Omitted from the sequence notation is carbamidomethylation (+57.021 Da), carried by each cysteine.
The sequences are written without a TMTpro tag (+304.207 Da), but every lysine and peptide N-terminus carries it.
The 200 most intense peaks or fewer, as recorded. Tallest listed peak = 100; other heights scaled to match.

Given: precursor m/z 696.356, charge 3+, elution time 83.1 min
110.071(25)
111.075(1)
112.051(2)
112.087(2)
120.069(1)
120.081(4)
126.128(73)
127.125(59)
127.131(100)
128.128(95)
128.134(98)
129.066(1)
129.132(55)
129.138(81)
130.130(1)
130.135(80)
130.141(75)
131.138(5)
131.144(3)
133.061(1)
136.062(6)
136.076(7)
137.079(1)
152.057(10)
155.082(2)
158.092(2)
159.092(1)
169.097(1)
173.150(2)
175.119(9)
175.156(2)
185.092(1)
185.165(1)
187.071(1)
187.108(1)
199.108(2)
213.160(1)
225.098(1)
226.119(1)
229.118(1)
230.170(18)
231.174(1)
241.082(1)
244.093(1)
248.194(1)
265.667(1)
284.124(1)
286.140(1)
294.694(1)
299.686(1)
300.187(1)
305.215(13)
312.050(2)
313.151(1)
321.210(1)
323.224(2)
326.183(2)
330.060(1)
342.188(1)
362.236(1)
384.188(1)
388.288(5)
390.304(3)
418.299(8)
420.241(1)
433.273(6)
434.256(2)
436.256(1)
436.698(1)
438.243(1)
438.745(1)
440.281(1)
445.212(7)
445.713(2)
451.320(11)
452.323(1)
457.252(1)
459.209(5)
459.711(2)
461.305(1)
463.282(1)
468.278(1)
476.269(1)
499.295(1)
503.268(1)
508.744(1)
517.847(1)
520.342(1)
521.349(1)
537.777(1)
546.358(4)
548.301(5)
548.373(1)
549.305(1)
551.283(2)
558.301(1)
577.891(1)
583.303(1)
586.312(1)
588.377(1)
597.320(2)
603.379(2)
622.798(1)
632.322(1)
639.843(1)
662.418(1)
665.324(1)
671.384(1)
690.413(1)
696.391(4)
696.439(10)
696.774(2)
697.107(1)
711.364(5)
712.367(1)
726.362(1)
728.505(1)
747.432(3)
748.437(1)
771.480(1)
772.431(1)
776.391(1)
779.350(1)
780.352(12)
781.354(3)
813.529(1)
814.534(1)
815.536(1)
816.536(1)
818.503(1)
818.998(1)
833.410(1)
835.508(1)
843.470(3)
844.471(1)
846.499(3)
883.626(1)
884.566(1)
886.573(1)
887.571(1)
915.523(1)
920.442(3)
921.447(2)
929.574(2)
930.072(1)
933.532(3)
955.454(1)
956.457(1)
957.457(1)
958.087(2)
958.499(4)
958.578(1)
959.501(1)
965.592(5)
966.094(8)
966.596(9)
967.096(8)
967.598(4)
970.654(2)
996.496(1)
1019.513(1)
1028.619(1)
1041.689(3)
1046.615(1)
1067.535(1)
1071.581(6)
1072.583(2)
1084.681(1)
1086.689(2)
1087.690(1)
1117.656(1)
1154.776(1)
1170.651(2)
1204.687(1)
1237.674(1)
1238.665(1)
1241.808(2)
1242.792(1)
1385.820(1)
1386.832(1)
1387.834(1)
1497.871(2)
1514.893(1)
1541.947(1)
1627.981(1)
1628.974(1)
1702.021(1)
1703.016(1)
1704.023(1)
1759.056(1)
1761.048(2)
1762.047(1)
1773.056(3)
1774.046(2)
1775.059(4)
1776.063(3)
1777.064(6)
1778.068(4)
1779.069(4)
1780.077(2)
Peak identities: 110.071 (immonium H), 111.075 (immonium H iso1), 112.087 (immonium R-NH3), 126.128 (reporter), 127.125 (reporter), 127.131 (reporter), 128.128 (reporter), 128.134 (reporter), 129.132 (reporter), 129.138 (reporter), 130.130 (reporter), 130.135 (reporter), 130.141 (reporter), 131.138 (reporter), 131.144 (reporter), 158.092 (y1-NH3), 175.119 (y1), 226.119 (internal GPA), 305.215 (tag ion), 313.151 (internal TGGP), 326.183 (y3-NH3), 436.256 (b1), 457.252 (y5), 459.209 (b5^2), 459.711 (b5^2 iso1), 508.744 (b6^2), 551.283 (b2), 558.301 (y6), 622.798 (b8^2), 665.324 (b3), 671.384 (y7), 772.431 (y8), 780.352 (b4), 781.354 (b4 iso1), 843.470 (y9), 844.471 (y9 iso1), 958.499 (y10), 959.501 (y10 iso1), 1071.581 (y11), 1072.583 (y11 iso1), 1170.651 (y12)
Possible identities:
  MDNDHVIDATLTGGPAR (confident, 99%)
PTMs: only the fixed ones
Molecular formula: C81[13C]7H144N24[15N]2O30S
Calculated mass: 2086.0438 Da
Cleavages seen: 13 of 16
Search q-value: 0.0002
Species: Homo sapiens

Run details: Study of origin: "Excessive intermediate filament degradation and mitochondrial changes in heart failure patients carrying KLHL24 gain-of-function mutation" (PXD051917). In terms of species, the sample is from Homo sapiens. Peptides were produced with trypsin as the protease. MS2 spectra: HCD, acquired on Orbitrap Exploris 480.